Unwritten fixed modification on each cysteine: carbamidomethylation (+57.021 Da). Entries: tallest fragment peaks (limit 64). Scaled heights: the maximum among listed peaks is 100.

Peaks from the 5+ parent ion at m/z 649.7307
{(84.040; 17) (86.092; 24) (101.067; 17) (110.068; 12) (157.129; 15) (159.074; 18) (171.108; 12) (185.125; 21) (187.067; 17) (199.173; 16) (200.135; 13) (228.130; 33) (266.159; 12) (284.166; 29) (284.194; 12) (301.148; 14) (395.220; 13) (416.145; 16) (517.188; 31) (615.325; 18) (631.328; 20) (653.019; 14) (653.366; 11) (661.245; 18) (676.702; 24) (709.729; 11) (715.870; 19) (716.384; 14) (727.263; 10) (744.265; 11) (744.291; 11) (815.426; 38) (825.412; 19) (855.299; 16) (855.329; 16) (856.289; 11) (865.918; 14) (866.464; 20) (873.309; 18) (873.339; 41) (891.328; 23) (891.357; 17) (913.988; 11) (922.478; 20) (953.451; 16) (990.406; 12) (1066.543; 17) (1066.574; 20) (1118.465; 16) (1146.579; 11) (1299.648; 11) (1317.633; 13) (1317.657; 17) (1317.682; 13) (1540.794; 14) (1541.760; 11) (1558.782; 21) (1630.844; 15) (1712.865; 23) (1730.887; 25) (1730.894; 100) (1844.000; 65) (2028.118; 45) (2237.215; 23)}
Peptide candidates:
#1 DANDTGSTEVQVALLTAQINHLQGHFAEHK	confident, 99%
Backbone bonds with an ion: 19 of 29; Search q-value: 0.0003; Protein: Small ribosomal subunit protein uS15 (rpsO, Q8X9M2); Taxon: Escherichia coli
Explained peaks:
{(84.040; 17) [unknown] (86.092; 24) [unknown] (101.067; 17) [unknown] (110.068; 12) [unknown] (157.129; 15) [unknown] (159.074; 18) [a_2] (171.108; 12) [unknown] (185.125; 21) [unknown] (187.067; 17) [unknown] (199.173; 16) [unknown] (200.135; 13) [unknown] (228.130; 33) [unknown] (266.159; 12) [unknown] (284.166; 29) [y_2] (284.194; 12) [unknown] (301.148; 14) [unknown] (395.220; 13) [unknown] (416.145; 16) [b_4] (517.188; 31) [b_5] (615.325; 18) [y_16³⁺] (631.328; 20) [y_5] (653.019; 14) [y_17³⁺] (653.366; 11) [unknown] (661.245; 18) [b_7] (676.702; 24) [y_18³⁺] (709.729; 11) [y_19³⁺] (715.870; 19) [y_12²⁺] (716.384; 14) [unknown] (727.263; 10) [unknown] (744.265; 11) [unknown] (744.291; 11) [b_8-H2O] (815.426; 38) [y_14²⁺] (825.412; 19) [y_7] (855.299; 16) [unknown] (855.329; 16) [unknown] (856.289; 11) [unknown] (865.918; 14) [unknown] (866.464; 20) [unknown] (873.309; 18) [b_9-H2O] (873.339; 41) [unknown] (891.328; 23) [b_9] (891.357; 17) [unknown] (913.988; 11) [unknown] (922.478; 20) [y_16²⁺] (953.451; 16) [y_8] (990.406; 12) [b_10] (1066.543; 17) [y_9] (1066.574; 20) [unknown] (1118.465; 16) [b_11] (1146.579; 11) [b_22²⁺] (1299.648; 11) [y_11-H2O] (1317.633; 13) [y_11] (1317.657; 17) [unknown] (1317.682; 13) [unknown] (1540.794; 14) [y_13-H2O] (1541.760; 11) [y_13-NH3] (1558.782; 21) [y_13] (1630.844; 15) [unknown] (1712.865; 23) [y_15-H2O] (1730.887; 25) [y_15] (1730.894; 100) [unknown] (1844.000; 65) [unknown] (2028.118; 45) [y_18] (2237.215; 23) [y_20-H2O]}

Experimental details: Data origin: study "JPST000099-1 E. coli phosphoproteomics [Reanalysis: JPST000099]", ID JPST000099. Source organism: Escherichia coli. Sample details: extract: phosphopeptide enrichment. Enzyme: trypsin. Acquired on TripleTOF 5600.